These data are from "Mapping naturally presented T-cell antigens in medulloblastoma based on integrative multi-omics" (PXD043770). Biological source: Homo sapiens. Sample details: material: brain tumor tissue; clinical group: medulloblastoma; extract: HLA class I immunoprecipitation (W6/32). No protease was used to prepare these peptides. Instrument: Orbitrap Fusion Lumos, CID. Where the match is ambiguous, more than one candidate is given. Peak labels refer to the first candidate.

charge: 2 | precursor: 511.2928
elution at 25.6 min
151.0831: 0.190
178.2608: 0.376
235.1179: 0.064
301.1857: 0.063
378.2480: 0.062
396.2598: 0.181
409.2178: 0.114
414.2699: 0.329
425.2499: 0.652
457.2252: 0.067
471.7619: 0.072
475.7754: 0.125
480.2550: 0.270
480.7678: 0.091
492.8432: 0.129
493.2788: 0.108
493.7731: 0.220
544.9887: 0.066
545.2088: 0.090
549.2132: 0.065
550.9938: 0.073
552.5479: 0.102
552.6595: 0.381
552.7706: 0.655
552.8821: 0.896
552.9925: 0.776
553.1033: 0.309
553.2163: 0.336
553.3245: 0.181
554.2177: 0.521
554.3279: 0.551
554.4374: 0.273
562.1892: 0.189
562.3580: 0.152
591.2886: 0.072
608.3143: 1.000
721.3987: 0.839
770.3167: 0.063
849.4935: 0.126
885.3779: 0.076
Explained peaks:
* 409.2178 = y3
* 480.2550 = y4
* 608.3143 = y5
* 721.3987 = y6
* 849.4935 = y7
* 425.2499 = y7²⁺
* 475.7754 = y8²⁺
* 301.1857 = b3
* 414.2699 = b4
* 591.2886 = y5-NH3
* 396.2598 = b4-H2O
Possible peptides:
* ATKIQASFR	0.99
Calculated mass: 1020.5716 Da | Error: -0.6 ppm | Precursor neutral mass: 1020.571 Da | Stretches of unproven order: S7-R9